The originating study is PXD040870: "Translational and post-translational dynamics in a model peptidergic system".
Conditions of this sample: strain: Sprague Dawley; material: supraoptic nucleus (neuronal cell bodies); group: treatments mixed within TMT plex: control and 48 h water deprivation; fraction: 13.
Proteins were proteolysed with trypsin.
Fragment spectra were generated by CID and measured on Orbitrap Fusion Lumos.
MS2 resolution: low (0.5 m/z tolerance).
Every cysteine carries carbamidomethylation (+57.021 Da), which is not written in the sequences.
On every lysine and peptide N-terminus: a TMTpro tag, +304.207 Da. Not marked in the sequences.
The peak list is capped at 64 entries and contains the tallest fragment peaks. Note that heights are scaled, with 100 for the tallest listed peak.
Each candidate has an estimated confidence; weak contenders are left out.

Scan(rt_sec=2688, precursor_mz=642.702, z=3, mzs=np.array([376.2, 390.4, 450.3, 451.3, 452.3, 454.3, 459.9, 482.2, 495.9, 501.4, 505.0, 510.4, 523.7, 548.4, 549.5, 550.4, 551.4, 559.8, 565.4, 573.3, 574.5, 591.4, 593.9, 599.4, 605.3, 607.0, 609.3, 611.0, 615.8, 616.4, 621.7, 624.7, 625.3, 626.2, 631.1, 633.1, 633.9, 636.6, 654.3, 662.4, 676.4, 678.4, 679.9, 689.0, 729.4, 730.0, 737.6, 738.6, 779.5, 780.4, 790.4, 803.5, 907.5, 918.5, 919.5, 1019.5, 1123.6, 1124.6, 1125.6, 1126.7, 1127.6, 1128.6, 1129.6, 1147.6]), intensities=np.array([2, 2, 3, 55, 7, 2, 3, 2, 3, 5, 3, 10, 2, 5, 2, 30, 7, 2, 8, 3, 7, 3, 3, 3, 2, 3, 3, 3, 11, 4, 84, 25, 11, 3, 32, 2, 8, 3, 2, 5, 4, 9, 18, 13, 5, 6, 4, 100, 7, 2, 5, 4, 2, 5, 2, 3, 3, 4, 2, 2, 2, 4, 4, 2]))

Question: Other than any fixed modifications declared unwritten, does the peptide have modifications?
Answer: No.

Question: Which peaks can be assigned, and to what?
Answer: 738.6 [b12^2+]; 451.3 [y1]; 550.4 [y2]; 624.7 [b10^2+]; 679.9 [b11-H2O^2+]; 689.0 [b11^2+]; 615.8 [b10-H2O^2+]; 510.4 [b8^2+]; 678.4 [y3]; 779.5 [y4]; 551.4 [y2 13C]; 452.3 [y1 13C]; 918.5 [b7]; 790.4 [b6]; 662.4 [b5]; 459.9 [b7^2+]; 591.4 [b4]; 505.0 [y6^2+]; 1019.5 [b8]; 573.3 [b4-H2O]; 376.2 [b1]; 780.4 [y4 13C]; 1147.6 [b9]; 907.5 [y5]; 919.5 [b7 13C]

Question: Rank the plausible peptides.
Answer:
#1 ASGAAQQTQTQVK, probability 99%

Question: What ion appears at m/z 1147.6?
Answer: The peak at m/z 1147.6 belongs to b9, i.e. the first 9 residues (ASGAAQQTQ), charge 1+.

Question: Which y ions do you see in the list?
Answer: y1, y2, y3, y4, y5 and y6.

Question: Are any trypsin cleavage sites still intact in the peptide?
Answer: No missed sites.